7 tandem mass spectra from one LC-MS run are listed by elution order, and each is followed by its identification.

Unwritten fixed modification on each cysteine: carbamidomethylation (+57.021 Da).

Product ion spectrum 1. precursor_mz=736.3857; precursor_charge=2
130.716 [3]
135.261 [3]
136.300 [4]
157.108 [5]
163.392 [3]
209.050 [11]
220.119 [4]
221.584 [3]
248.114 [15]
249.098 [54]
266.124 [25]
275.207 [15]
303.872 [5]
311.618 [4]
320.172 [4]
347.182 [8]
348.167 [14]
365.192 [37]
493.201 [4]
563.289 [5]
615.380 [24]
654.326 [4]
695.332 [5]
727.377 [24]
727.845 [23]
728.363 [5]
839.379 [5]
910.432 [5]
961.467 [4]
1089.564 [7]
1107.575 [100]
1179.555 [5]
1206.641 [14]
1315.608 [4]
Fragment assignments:
ion	m/z
y2	275.207
y5	615.380
y9	1107.575
y10	1206.641
b2	266.124
b3	365.192
y9-H2O	1089.564
b2-H2O	248.114
b2-NH3	249.098
b3-H2O	347.182
b3-NH3	348.167
b7-H2O	839.379
b10-H2O	1179.555
b11-H2O++	654.326
precursor-H2O++	727.377
internal-PEEH	493.201
Ranking:
1. QHVPEEHPKDKK [90%]
Theoretical neutral mass: 1470.7579 Da
Explained intensity: 78%
Bond coverage: 4 of 11
Protein's organism: Homo sapiens
Residues whose order the peaks leave open: Q1-H2, P4-H7, P8-D10

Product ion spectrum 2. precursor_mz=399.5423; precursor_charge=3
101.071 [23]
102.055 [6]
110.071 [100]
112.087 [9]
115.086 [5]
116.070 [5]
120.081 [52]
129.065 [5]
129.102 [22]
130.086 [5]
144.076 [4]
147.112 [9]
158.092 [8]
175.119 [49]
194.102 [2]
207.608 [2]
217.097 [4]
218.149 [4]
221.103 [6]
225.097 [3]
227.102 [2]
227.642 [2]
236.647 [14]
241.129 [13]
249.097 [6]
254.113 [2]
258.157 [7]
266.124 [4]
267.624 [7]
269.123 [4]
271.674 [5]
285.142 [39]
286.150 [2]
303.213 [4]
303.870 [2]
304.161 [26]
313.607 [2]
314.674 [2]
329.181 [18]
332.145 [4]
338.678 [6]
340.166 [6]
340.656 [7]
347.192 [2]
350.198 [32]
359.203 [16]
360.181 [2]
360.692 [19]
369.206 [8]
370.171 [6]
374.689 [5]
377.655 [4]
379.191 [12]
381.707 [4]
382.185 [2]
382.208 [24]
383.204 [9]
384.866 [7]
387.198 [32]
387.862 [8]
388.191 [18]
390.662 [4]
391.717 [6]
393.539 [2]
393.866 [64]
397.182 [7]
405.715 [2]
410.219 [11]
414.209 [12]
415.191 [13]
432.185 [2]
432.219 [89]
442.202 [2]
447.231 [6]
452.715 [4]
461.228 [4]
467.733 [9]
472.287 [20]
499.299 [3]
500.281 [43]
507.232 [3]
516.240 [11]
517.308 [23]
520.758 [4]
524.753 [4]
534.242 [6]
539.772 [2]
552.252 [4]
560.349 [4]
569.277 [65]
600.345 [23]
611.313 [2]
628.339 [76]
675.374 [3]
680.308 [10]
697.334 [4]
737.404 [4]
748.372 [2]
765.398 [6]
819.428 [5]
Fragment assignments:
ion	m/z
y1	175.119
y2	304.161
y3	432.219
y4	569.277
y4++	285.142
y5	697.334
y6++	405.715
b2	258.157
b3	387.198
b3++	194.102
b4	500.281
b5	628.339
b5++	314.674
b6	765.398
b6++	383.204
b7++	447.231
y1-NH3	158.092
y2-H2O	286.150
y3-H2O	414.209
y3-NH3	415.191
y3-H2O++	207.608
y4-NH3	552.252
y5-NH3	680.308
y5-H2O++	340.166
y5-NH3++	340.656
y7-H2O++	461.228
y8-NH3++	539.772
b2-NH3	241.129
b3-NH3	370.171
b5-NH3	611.313
b6-NH3	748.372
b6-NH3++	374.689
a3	359.203
a4	472.287
a5	600.345
a6	737.404
precursor-H2O+++	393.539
precursor-NH3+++	393.866
internal-QH	266.124
immonium Q	101.071
immonium E	102.055
immonium H	110.071
immonium R-NH3	112.087
Ranking:
1. TRELQHQER [99%]
Theoretical neutral mass: 1195.6058 Da
Explained intensity: 65%
Bond coverage: 7 of 8
Protein's organism: Homo sapiens
Residues whose order the peaks leave open: T1-R2

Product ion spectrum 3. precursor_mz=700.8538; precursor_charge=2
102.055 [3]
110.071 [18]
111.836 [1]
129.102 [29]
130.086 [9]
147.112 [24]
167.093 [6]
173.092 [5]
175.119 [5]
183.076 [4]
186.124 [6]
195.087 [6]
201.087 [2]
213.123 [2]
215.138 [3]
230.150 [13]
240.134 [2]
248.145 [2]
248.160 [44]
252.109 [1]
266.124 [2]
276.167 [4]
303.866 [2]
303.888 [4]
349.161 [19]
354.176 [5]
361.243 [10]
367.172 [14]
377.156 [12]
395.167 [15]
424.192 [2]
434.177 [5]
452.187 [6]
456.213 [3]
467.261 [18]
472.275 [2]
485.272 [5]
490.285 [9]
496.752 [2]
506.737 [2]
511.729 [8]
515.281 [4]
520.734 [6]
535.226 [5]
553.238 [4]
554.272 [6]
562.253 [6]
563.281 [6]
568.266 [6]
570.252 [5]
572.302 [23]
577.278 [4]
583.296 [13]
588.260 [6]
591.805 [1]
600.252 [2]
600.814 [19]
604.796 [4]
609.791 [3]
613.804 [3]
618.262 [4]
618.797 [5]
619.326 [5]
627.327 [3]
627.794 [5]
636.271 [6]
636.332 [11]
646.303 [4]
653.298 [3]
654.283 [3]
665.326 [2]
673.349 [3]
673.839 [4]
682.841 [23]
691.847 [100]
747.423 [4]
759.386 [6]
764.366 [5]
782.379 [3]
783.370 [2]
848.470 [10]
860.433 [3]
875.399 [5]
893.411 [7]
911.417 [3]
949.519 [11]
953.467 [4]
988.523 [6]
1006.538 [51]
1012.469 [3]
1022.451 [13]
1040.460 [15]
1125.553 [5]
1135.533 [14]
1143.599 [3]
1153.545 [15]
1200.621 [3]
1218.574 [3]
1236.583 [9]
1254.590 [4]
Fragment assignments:
ion	m/z
y1	147.112
y2	248.160
y3	361.243
y4	490.285
y5	619.326
y6	747.423
y7	848.470
y8	949.519
y9	1006.538
y10	1143.599
y10++	572.302
y11	1200.621
y11++	600.814
y12++	636.332
b2	201.087
b4	395.167
b5	452.187
b6	553.238
b7	654.283
b8	782.379
b9	911.417
b9++	456.213
b10	1040.460
b10++	520.734
b11	1153.545
b11++	577.278
b12	1254.590
b12++	627.794
y1-H2O	129.102
y1-NH3	130.086
y2-H2O	230.150
y4-H2O	472.275
y9-H2O	988.523
y11-H2O++	591.805
y12-H2O++	627.327
b2-H2O	183.076
b4-H2O	377.156
b5-H2O	434.177
b6-H2O	535.226
b7-H2O	636.271
b8-H2O	764.366
b9-H2O	893.411
b10-H2O	1022.451
b10-H2O++	511.729
b11-H2O	1135.533
b11-H2O++	568.266
b12-H2O	1236.583
b12-H2O++	618.797
a1	102.055
a2	173.092
a4	367.172
a5	424.192
a10	1012.469
a11	1125.553
precursor-H2O++	691.847
internal-GH-CO	167.093
internal-GH	195.087
internal-IT	215.138
internal-GHG	252.109
internal-AGH	266.124
immonium H	110.071
Ranking:
1. EAGHGTTKEEITK [99%]
Theoretical neutral mass: 1399.6943 Da
Explained intensity: 76%
Bond coverage: 12 of 12
Protein's organism: Homo sapiens
Residues whose order the peaks leave open: none

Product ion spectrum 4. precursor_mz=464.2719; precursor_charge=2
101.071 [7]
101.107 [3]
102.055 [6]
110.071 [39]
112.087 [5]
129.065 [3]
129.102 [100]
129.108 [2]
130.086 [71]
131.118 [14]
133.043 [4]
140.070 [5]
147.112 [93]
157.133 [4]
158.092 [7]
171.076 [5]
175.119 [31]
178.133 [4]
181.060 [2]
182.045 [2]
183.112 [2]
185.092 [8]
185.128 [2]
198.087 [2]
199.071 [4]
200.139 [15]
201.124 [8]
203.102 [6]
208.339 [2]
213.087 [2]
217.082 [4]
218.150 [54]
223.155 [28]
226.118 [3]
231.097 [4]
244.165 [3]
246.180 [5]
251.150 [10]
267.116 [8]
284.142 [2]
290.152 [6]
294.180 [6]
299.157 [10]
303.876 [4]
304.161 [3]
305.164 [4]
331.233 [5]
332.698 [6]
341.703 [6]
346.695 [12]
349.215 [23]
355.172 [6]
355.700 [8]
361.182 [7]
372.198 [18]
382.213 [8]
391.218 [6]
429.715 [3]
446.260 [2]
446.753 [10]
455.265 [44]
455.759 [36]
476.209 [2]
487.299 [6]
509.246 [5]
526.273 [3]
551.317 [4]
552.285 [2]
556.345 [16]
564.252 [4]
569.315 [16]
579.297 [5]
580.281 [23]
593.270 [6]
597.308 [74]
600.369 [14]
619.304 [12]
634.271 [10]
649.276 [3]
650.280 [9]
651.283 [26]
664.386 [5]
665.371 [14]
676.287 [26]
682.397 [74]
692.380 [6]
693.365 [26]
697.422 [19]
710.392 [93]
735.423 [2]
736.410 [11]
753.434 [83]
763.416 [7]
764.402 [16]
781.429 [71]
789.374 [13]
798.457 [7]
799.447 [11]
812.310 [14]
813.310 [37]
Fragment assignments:
ion	m/z
y1	147.112
y2	218.150
y3	331.233
y6	556.345
b3	372.198
b5	526.273
b6	597.308
b6++	299.157
b7	710.392
b7++	355.700
b8	781.429
b8++	391.218
y1-H2O	129.102
y1-NH3	130.086
y2-H2O	200.139
y2-NH3	201.124
b2-H2O	198.087
b2-NH3	199.071
b3-NH3	355.172
b5-NH3	509.246
b6-H2O	579.297
b6-NH3	580.281
b6-H2O++	290.152
b7-H2O	692.380
b7-NH3	693.365
b7-H2O++	346.695
b8-H2O	763.416
b8-NH3	764.402
b8-H2O++	382.213
a1	101.071
a6	569.315
a7	682.397
a8	753.434
precursor-H2O++	455.265
precursor-NH3++	455.759
internal-GA	129.065
internal-AL-CO	157.133
internal-AL	185.128
internal-PGA	226.118
immonium K	101.107
immonium R-NH3	112.087
Ranking:
1. QSRPGALAK [99%]
Theoretical neutral mass: 926.5298 Da
Explained intensity: 66%
Bond coverage: 5 of 8
Protein's organism: Homo sapiens
Residues whose order the peaks leave open: Q1-R3, P4-G5
Looks chimeric with: HIAEDADR (2+), giving y1 175.119, b2 251.150, y3 361.182, y4 476.209, y6 676.287, y7 789.374

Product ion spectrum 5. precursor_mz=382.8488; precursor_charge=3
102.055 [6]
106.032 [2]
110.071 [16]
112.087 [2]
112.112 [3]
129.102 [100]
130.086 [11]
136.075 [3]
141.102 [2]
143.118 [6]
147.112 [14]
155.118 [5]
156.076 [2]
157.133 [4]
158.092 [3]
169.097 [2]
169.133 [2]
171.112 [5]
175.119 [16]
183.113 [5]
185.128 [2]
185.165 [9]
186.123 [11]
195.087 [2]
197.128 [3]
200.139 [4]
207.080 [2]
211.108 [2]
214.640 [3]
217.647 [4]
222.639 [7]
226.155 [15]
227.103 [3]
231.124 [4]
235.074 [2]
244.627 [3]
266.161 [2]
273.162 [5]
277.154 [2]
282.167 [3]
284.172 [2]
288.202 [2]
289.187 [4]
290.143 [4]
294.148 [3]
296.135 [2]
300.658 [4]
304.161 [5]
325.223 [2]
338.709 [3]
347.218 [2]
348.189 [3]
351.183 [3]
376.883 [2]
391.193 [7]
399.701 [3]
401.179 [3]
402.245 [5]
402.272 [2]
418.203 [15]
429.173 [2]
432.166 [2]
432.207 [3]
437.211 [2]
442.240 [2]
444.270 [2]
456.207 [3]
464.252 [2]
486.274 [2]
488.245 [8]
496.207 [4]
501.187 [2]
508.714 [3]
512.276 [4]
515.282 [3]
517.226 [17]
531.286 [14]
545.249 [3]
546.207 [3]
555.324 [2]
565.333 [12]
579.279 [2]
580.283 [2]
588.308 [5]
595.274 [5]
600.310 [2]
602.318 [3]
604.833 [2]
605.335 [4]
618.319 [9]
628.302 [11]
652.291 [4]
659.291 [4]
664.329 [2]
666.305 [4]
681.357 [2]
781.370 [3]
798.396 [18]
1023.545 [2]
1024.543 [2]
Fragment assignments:
ion	m/z
y1	175.119
y2	304.161
y3	391.193
y4	488.245
y4++	244.627
y7++	437.211
y8++	517.226
b4	545.249
b5	659.291
y1-NH3	158.092
y8-NH3++	508.714
immonium E	102.055
immonium R-NH3	112.087
Ranking:
1. LCRDNPSER [90%]
Theoretical neutral mass: 1145.5248 Da
Explained intensity: 14%
Bond coverage: 7 of 8
Protein's organism: Homo sapiens
Residues whose order the peaks leave open: R3-D4

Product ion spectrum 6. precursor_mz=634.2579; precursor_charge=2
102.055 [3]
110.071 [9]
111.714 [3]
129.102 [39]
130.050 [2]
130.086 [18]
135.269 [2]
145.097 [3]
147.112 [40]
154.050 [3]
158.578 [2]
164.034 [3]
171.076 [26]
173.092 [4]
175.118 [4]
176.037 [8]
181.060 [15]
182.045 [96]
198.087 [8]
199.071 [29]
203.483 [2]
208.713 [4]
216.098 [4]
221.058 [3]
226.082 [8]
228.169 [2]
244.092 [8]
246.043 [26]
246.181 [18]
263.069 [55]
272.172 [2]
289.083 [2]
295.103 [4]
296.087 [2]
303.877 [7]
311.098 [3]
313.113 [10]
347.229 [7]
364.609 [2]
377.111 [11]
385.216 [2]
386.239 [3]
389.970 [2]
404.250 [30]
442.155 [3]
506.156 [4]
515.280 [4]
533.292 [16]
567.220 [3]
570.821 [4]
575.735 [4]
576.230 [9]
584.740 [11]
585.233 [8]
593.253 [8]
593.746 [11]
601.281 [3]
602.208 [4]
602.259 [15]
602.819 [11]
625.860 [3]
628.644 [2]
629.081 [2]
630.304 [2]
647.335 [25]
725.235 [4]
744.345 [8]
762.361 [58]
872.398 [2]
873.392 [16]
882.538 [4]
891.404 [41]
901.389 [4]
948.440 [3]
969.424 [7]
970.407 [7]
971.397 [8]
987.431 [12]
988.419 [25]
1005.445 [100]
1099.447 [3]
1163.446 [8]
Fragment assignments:
ion	m/z
y1	147.112
y2	246.181
y3	347.229
y4	404.250
y5	533.292
y6	647.335
y7	762.361
y8	891.404
y9	1005.445
b2	263.069
b3	377.111
b4	506.156
y1-H2O	129.102
y1-NH3	130.086
y2-H2O	228.169
y4-H2O	386.239
y5-H2O	515.280
y6-NH3	630.304
y7-H2O	744.345
y8-H2O	873.392
y9-H2O	987.431
y9-NH3	988.419
b2-CH4SO	199.071
b3-CH4SO	313.113
b4-CH4SO	442.155
precursor-CH4SO++	602.259
internal-NE-CO	216.098
internal-NE-H2O	226.082
internal-NE	244.092
immonium E	102.055
Ranking:
1. DM[+15.9949]NEDNEGTVK [99%]
Theoretical neutral mass: 1266.5034 Da
Explained intensity: 62%
Bond coverage: 9 of 10
Protein's organism: Homo sapiens
Residues whose order the peaks leave open: D1-M2

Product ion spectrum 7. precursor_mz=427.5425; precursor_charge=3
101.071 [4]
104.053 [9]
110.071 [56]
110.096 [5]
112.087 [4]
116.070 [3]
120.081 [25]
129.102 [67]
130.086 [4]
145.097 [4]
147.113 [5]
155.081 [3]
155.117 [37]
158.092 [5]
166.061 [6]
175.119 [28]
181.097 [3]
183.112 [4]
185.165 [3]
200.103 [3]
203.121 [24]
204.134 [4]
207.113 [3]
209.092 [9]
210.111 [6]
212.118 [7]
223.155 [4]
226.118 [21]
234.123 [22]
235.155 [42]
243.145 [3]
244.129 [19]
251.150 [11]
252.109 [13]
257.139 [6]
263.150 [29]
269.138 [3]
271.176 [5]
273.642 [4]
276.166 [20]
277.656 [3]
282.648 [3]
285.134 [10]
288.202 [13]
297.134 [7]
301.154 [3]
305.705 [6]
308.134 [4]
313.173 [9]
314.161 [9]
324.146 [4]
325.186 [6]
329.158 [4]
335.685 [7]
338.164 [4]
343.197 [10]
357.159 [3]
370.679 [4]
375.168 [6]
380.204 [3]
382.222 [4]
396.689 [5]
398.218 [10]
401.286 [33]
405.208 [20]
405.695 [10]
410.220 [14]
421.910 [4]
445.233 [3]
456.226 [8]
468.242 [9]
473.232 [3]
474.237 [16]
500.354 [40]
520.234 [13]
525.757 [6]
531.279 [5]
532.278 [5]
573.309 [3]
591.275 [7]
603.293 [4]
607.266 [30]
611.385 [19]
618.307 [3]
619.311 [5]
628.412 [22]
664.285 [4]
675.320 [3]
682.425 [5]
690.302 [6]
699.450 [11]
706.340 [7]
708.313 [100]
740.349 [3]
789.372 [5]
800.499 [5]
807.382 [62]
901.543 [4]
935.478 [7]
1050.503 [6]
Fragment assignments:
ion	m/z
y1	175.119
y2	276.166
y3	405.208
y4	520.234
y5	607.266
y6	708.313
y7	807.382
y8	935.478
y8++	468.242
y9	1050.503
y9++	525.757
y10++	591.275
b4	474.237
b5	573.309
y1-NH3	158.092
y4-NH3++	252.109
y6-H2O	690.302
y7-H2O	789.372
b4-H2O	456.226
a2	203.121
internal-DKV	343.197
internal-MDK	375.168
immonium M	104.053
immonium R-NH3	112.087
Ranking:
1. VMDKVTSDETR [99%]
Theoretical neutral mass: 1279.6078 Da
Explained intensity: 35%
Bond coverage: 10 of 10
Protein's organism: Homo sapiens
Residues whose order the peaks leave open: none
Looks chimeric with: HNKTTAQVLIR (3+), giving y2 288.202, b3 380.204, y3 401.286, y4 500.354, y5 628.412, y6 699.450, y7 800.499, y8 901.543

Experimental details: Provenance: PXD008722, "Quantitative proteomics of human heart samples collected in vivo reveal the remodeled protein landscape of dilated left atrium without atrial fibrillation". Organism(s): Homo sapiens. Peptides were produced with trypsin as the protease. MS instrument: Q Exactive | fragmentation: HCD.